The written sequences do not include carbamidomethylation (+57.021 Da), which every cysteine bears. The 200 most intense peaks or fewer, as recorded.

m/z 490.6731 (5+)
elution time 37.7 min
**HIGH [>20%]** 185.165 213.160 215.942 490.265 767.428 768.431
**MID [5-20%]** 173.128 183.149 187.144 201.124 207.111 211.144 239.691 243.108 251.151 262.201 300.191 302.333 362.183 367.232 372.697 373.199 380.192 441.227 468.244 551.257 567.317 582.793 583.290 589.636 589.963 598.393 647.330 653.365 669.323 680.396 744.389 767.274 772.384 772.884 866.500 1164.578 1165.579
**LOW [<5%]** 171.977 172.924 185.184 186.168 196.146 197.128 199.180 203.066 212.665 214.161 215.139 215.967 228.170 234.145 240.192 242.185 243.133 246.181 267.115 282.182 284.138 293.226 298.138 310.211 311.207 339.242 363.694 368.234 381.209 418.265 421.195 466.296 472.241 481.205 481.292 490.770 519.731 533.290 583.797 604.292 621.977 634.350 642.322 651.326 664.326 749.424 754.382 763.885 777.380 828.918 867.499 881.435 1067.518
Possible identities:
#1 IKPLVNQIEIHPWHPNDATVK, probability 99%
Intensity explained: 25% | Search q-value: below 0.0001 | Neutral mass: 2448.329 Da | Order not shown by the fragments: I1-K2, L4-Q7, A18-T19, V20-K21
What each peak is: 201.124 is y_4-NH3++, 228.170 is y_2-H2O, 242.185 is b_2, 246.181 is y_2, 310.211 is PLV internal, 339.242 is b_3, 362.183 is EIH-H2O internal, 363.694 is y_7-H2O++, 372.697 is y_7++, 373.199 is y_7++ isotope, 380.192 is EIH internal, 418.265 is y_4, 421.195 is HPW internal, 441.227 is y_8++, 472.241 is y_12+++, 533.290 is y_5, 582.793 is y_10++, 583.290 is y_10++ isotope, 642.322 is y_11-H2O++, 647.330 is y_6, 651.326 is y_11++, 744.389 is y_7, 763.885 is y_13-NH3++, 772.384 is y_13++, 772.884 is y_13++ isotope, 828.918 is y_14++, 881.435 is y_8, 1067.518 is y_9, 1164.578 is y_10, 1165.579 is y_10 isotope

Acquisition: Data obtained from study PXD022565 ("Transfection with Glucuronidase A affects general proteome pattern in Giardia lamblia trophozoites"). Sample source (organism): Giardia duodenalis assemblage B. Recorded for this sample: strain: WBC6; material: trophozoites; genotype: wild type (untransfected); medium: modified TYI-S-33. The digestion used trypsin. Run on Q Exactive HF, fragmented with HCD.